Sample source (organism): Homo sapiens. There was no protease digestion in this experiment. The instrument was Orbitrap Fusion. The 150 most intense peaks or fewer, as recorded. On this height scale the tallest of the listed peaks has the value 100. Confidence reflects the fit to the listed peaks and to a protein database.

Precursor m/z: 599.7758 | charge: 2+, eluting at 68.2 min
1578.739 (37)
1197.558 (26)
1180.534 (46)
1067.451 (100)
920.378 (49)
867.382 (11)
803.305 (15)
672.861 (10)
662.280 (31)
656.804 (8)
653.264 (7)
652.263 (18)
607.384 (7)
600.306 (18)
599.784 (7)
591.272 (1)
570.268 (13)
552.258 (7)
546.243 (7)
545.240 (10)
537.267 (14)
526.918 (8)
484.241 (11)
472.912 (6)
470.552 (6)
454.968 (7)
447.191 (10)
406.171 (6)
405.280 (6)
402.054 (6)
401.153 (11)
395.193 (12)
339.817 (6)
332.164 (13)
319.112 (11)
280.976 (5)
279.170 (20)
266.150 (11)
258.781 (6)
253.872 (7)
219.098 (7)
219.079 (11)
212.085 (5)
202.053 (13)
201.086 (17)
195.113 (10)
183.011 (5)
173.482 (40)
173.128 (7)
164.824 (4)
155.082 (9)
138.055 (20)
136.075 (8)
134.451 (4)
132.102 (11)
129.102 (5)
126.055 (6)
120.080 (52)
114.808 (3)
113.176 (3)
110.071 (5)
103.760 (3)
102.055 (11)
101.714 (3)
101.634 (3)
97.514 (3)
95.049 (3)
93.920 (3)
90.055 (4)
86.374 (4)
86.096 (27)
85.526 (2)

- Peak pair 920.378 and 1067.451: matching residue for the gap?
  A residue mass of 147.068, that of phenylalanine (F), matches the observed gap of 147.073.

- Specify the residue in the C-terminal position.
  L/I, leucine or isoleucine.

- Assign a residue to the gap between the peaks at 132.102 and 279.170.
  Gap: 147.068 | Match: phenylalanine (F) | Residue mass: 147.068

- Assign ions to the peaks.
  132.102  y1
279.170  y2
537.267  y5
867.382  y9
219.079  b2
332.164  b3
447.191  b4
662.280  b7
920.378  b10
1067.451  b11
591.272  y6-NH3
155.082  b2-CH4SO
406.171  int(SGNF)
86.096  imm(L/I)
120.080  imm(F)

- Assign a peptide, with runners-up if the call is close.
  AM(ox)IDSGASGNFI - 0.99

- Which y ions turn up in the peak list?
  y1, y2, y5 and y9.